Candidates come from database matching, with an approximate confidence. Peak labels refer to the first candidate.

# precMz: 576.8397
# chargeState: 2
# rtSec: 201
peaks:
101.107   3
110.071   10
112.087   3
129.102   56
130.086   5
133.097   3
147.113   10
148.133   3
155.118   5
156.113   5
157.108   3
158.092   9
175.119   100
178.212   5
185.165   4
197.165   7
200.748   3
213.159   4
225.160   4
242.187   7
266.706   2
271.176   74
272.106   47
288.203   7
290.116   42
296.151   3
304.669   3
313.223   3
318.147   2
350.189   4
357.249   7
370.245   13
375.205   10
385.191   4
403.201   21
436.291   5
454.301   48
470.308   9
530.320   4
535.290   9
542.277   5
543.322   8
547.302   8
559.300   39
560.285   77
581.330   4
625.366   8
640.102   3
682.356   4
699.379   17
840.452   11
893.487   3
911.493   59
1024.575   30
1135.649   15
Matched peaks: {"a(1)": 101.107, "y(1)-H2O": 129.102, "y(1)-NH3": 130.086, "y(1)": 147.113, "b(2)-NH3": 225.160, "b(2)": 242.187, "b(3)": 313.223, "b(7)++": 350.189, "y(3)": 357.249, "y(4)-H2O": 436.291, "y(4)": 454.301, "y(6)": 625.366, "b(7)-NH3": 682.356, "b(7)": 699.379, "y(8)": 840.452, "b(9)": 893.487, "y(9)": 911.493, "y(10)": 1024.575}
Rank 1: KLASQGNPPLK
ID confidence: 0.99
Error: -1.2 ppm | Cleavages seen: 8 of 10 | Residues the ladder does not order: S4-Q5, G6-N7

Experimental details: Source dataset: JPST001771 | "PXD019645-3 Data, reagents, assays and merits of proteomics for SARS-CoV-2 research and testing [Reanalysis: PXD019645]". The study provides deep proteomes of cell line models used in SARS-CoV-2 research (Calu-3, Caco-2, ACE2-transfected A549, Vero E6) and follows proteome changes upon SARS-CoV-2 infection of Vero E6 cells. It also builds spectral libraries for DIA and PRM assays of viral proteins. Sample conditions: material: cells. Protease for the digest: trypsin. The mass spectrometer was Orbitrap Fusion Lumos.